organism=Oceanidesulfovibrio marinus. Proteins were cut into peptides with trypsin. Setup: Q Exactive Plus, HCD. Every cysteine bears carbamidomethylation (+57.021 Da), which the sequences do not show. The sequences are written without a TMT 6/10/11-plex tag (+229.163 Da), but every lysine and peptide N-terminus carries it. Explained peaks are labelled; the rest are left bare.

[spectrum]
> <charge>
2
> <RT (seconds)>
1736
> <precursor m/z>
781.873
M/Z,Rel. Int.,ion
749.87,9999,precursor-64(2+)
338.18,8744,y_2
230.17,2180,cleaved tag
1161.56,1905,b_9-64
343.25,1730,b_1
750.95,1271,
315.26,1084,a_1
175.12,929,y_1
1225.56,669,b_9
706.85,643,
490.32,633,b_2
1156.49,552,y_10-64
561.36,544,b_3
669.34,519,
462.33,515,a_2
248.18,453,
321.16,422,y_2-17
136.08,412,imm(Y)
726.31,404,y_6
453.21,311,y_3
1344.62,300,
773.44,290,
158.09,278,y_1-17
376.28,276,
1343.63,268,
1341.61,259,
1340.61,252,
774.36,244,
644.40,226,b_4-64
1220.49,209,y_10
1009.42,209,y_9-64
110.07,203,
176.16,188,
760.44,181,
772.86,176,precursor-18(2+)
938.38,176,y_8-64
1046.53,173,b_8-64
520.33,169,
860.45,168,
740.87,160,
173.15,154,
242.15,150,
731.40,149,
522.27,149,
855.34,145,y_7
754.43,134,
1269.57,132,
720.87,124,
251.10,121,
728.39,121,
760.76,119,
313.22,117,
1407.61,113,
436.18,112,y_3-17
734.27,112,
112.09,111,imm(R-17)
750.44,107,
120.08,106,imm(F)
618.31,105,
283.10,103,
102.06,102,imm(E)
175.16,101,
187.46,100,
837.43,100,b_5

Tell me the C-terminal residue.
R, that is, arginine.

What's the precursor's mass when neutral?
Neutral mass = 2 × (m/z − 1.00728) = 1561.731 Da.

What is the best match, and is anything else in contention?
  IFAM[+15.9949]ESGEDYR (secure, 99%)

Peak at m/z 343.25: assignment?
That's b_1 at m/z 343.25, in other words the first residue (I), charge 1+.

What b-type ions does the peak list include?
b1, b2, b3, b5 and b9.

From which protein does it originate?
N-acetylmuramoyl-L-alanine amidase (DQK91_03325, A0A6P1ZKT7), residues 313 to 323.

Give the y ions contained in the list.
y1, y2, y3, y6, y7 and y10.